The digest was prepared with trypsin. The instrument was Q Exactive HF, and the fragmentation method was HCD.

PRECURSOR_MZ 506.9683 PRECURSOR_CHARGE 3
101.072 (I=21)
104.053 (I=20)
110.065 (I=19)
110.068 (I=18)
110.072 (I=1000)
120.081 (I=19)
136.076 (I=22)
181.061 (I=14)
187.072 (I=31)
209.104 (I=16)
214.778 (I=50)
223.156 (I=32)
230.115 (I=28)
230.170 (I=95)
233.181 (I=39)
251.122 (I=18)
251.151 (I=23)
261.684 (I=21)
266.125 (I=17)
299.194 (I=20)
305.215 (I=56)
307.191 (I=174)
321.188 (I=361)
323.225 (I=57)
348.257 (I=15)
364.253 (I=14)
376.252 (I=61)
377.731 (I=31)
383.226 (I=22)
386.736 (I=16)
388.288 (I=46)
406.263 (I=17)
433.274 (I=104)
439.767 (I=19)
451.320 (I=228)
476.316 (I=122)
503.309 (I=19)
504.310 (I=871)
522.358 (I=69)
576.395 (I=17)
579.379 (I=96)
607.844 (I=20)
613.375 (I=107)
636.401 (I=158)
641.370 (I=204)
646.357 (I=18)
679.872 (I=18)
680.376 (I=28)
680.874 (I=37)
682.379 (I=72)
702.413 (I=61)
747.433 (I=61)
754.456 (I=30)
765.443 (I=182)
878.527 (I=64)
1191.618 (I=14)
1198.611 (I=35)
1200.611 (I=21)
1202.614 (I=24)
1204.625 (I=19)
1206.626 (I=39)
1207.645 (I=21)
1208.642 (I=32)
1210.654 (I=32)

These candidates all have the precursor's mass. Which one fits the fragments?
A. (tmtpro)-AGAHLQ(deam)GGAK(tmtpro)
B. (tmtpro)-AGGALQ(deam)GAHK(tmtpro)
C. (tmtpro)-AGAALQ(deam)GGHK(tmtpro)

It's A: (tmtpro)-AGAHLQ(deam)GGAK(tmtpro).

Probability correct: 99%
Marked peaks:
mz,ion
451.320,y1
522.358,y2
261.684,y2²⁺
579.379,y3
636.401,y4
765.443,y5
383.226,y5²⁺
878.527,y6
439.767,y6²⁺
376.252,b1
433.274,b2
504.310,b3
641.370,b4
321.188,b4²⁺
754.456,b5
377.731,b5²⁺
348.257,a1
476.316,a3
613.375,a4
187.072,int. Q(deam)G
209.104,int. AH
223.156,int. HL-CO
251.151,int. HL
266.125,int. GAH
110.072,imm H
305.215,tag ion